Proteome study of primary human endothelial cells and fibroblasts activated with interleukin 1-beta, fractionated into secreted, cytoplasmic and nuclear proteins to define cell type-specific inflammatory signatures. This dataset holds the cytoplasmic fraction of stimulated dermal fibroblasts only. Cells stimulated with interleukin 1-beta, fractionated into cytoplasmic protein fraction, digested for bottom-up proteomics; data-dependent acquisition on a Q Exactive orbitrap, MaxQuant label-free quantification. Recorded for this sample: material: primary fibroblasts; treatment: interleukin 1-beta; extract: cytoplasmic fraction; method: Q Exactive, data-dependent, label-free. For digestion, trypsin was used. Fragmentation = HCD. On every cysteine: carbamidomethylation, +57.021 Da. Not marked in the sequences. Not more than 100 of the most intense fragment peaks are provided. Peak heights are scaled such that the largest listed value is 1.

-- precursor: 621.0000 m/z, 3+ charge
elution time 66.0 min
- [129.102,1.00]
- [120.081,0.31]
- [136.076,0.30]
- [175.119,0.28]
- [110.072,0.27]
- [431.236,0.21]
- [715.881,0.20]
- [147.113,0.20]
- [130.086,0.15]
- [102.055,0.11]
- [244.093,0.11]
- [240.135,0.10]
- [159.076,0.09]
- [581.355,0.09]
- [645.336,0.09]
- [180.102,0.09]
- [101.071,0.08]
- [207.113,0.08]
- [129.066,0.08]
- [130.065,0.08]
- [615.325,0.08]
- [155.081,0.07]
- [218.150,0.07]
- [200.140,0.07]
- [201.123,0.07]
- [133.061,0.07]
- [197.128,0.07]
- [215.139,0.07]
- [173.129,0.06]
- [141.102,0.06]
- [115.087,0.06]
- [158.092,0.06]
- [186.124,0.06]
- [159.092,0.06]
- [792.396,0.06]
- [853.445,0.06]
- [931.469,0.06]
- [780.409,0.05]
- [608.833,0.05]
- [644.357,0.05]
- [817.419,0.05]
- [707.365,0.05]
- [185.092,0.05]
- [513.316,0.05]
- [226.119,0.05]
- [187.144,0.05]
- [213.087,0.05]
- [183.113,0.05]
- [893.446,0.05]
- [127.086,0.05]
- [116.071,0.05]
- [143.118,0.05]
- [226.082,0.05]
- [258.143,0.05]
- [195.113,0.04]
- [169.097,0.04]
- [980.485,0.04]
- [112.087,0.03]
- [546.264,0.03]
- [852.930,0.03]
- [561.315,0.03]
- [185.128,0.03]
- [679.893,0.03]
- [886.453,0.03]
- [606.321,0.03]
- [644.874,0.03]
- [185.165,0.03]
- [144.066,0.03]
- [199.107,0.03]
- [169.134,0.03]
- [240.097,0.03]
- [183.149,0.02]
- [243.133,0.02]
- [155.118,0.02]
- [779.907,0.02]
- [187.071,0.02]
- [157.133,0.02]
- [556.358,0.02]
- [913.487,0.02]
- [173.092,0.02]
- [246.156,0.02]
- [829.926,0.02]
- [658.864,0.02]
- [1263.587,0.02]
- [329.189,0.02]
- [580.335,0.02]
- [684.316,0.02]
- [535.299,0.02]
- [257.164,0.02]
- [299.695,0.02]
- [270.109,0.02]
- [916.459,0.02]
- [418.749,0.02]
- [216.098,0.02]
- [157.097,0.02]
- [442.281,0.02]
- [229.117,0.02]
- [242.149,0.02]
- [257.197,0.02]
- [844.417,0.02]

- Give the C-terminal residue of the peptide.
  R = arginine.

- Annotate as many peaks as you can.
  y1+ at 175.119 | y3+ at 431.236 | y4+ at 546.264 | y5+ at 645.336 | y6+ at 792.396 | y7+ at 893.446 | y8+ at 980.485 | y10+ at 1263.587 | y13++ at 817.419 | y14++ at 852.930 | b3+ at 329.189 | b4+ at 442.281 | b5++ at 299.695 | b9++ at 535.299 | b10++ at 608.833 | b12++ at 715.881 | b13++ at 779.907 | y1-NH3+ at 158.092 | y14-NH3++ at 844.417 | b5-NH3+ at 581.355 | b12-NH3++ at 707.365 | parent-NH3+++ at 615.325 | imm(Q) at 101.071 | imm(R-NH3) at 112.087 | imm(F) at 120.081 | imm(W) at 159.092

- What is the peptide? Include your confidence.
  RATIRPWSTFVDQQR
Probability: 99%

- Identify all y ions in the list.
  y1, y3, y4, y5, y6, y7, y8, y10, y13 and y14.

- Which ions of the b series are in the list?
  b3, b4, b5, b9, b10, b12 and b13.

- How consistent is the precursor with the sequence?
  The m/z should be 620.9991 in theory, so the error is +1.5 ppm.

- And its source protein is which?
  Prenylated Rab acceptor protein 1 (RABAC1, Q9UI14), residues 39 to 53.